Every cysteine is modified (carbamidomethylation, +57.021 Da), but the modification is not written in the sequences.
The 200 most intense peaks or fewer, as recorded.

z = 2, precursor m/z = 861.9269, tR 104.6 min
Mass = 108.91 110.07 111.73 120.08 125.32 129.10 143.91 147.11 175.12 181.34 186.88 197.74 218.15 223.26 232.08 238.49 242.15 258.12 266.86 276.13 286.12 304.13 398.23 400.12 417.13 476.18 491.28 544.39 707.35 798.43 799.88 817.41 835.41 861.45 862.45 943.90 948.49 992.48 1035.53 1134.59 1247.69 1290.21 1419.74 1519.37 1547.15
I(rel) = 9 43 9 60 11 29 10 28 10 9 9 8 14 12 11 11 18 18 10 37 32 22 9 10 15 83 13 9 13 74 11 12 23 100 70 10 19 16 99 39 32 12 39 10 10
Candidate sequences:
  (ac)-NFGDLVSIQSESEKK, 99%
Chemical formula: C74H119N19O28
Error: -4.6 ppm
Explained intensity: 52%
Bond coverage: 9 of 14
From protein: Macrophage mannose receptor 1 (MRC1, P22897)
Position in protein: 831-845
Taxon: Homo sapiens
Measured neutral mass: 1721.839 Da
Order not shown by the fragments: N1-F2, G3-D4, S10-E11, S12-K14
Ion assignments:
1035.53  y9
476.18  b4
120.08  F immonium
1134.59  y10
1419.74  y13
276.13  a2
286.12  b2-H2O
1247.69  y11
129.10  y1-H2O
147.11  y1
835.41  y7
304.13  b2
948.49  y8
242.15  IQ internal
707.35  y6
491.28  y4
817.41  y7-H2O

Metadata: In terms of species, the sample is from Homo sapiens. Digested with trypsin. Tandem mass spectra were obtained by HCD.